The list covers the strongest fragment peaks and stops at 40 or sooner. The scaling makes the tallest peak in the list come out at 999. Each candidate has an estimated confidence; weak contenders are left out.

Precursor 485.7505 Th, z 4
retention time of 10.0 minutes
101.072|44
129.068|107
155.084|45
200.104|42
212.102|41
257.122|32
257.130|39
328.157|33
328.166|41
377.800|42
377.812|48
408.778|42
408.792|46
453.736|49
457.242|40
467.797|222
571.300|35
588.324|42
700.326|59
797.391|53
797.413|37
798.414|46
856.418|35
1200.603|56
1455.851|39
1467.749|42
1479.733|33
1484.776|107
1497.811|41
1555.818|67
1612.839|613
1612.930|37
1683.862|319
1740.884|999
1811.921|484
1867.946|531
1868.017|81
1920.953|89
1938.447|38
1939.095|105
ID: AGAGAGAGARGGAAAGVEARARD, 0.90
Modified residues: none | Molecular formula: C76H130N32O28 | Explained intensity: 67% | Bond coverage: 9 of 22 | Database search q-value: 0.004 | Organism: Homo sapiens | Observed mass: 1938.973 Da | Residues whose order the peaks leave open: A1-G2, G8-R10, G12-E18, A19-D23
Peak annotations:
101.072|44 = a2
129.068|107 = b2
155.084|45 = ?
200.104|42 = b3
212.102|41 = ?
257.122|32 = b4
257.130|39 = ?
328.157|33 = ?
328.166|41 = b5
377.800|42 = ?
377.812|48 = ?
408.778|42 = ?
408.792|46 = ?
453.736|49 = y21^4
457.242|40 = ?
467.797|222 = ?
571.300|35 = y5-17
588.324|42 = y5
700.326|59 = y6-17
797.391|53 = b11
797.413|37 = ?
798.414|46 = y7-18
856.418|35 = y8-17
1200.603|56 = y13
1455.851|39 = ?
1467.749|42 = y16-17
1479.733|33 = ?
1484.776|107 = y16
1497.811|41 = ?
1555.818|67 = y17
1612.839|613 = y18
1612.930|37 = ?
1683.862|319 = y19
1740.884|999 = y20
1811.921|484 = y21
1867.946|531 = ?
1868.017|81 = ?
1920.953|89 = ?
1938.447|38 = ?
1939.095|105 = ?

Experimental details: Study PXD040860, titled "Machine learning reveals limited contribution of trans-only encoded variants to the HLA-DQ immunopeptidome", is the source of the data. Taxon: Homo sapiens. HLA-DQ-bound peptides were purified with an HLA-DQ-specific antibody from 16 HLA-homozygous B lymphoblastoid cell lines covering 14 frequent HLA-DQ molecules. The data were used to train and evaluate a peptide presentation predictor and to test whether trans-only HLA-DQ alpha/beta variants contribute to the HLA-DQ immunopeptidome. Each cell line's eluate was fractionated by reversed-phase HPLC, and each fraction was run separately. There was no protease digestion in this experiment. The instrument used was TripleTOF 5600.